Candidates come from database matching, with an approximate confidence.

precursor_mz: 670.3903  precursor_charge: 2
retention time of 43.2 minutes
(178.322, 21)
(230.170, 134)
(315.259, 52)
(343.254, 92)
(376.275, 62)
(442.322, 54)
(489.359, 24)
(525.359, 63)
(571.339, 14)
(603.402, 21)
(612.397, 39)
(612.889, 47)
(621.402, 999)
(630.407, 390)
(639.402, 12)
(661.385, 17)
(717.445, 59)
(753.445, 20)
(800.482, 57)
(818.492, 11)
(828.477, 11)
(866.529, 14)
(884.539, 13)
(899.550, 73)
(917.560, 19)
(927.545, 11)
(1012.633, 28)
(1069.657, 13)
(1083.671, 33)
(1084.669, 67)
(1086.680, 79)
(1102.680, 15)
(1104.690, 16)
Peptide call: [TMT6plex]-IVT[Phospho]NNLK[TMT6plex] - high, 98%
Chemical formula: C51[13C]8H105N12[15N]2O18P; Monoisotopic mass: 1338.7678 Da; Error: -1.3 ppm; Cleavages seen: 6 of 6; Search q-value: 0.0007; Observed mass: 1338.766 Da
Matched peaks: prec-98^2 621.40 | intact tag 230.17 | b1 343.25 | y6-98 899.55 | b3-98 525.36 | y1 376.28 | y4 717.45 | y5-98 800.48 | b2 442.32 | a1 315.26 | y2 489.36 | y3 603.40 | b5-98 753.45 | prec-18^2 661.39 | b6-98 866.53 | b4-98 639.40

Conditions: The sample analysed here came from Mus musculus. Sample conditions: strain: C57BL/6J; material: quadriceps muscle; extract: TiO2 phosphopeptide enrichment (acetyl-lysine flow-through); sex: female; mixed groups: young, aged, aged + Corylin, pooled reference. Protease for the digest: trypsin. The instrument was Orbitrap Fusion Lumos.